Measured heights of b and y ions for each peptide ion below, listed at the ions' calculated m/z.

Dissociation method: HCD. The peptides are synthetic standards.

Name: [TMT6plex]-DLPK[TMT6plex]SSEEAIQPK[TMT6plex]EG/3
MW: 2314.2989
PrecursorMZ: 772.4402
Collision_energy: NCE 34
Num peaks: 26
330.200 2 y(4)++
345.197 50 b(1)
456.800 5 b(4)++
458.281 19 b(2)
500.316 6 b(5)++
543.832 7 b(6)++
555.334 2 b(3)
562.340 7 y(3)
608.353 22 b(7)++
659.393 100 y(4)
672.874 57 b(8)++
708.393 68 b(9)++
764.935 39 b(10)++
787.451 18 y(5)
828.964 32 b(11)++
900.535 8 y(6)
929.520 18 y(13)++
971.572 7 y(7)
986.062 13 y(14)++
1100.615 4 y(8)
1215.698 2 b(7)
1316.690 3 y(10)
1344.741 4 b(8)
1415.778 6 b(9)
1528.862 4 b(10)
1656.921 4 b(11)

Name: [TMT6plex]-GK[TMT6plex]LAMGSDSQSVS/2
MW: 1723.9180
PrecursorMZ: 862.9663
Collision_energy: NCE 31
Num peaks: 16
420.209 1 y(4)
508.820 2 b(6)++
552.336 3 b(7)++
609.849 60 b(8)++
644.450 2 b(2)
653.365 14 b(9)++
717.395 65 b(10)++
757.534 3 b(3)
760.911 100 b(11)++
810.445 51 b(12)++
828.571 6 b(4)
959.611 4 b(5)
1016.633 1 b(6)
1218.692 3 b(8)
1305.724 1 b(9)
1433.782 1 b(10)

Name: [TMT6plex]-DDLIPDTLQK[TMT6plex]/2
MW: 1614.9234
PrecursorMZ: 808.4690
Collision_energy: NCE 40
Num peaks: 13
345.197 12 b(1)
376.276 18 y(1)
460.224 100 b(2)
504.334 12 y(2)
573.308 52 b(3)
617.418 4 y(3)
686.392 20 b(4)
718.466 11 y(4)
833.493 2 y(5)
898.472 4 b(6)
930.546 20 y(6)
999.520 1 b(7)
1043.630 1 y(7)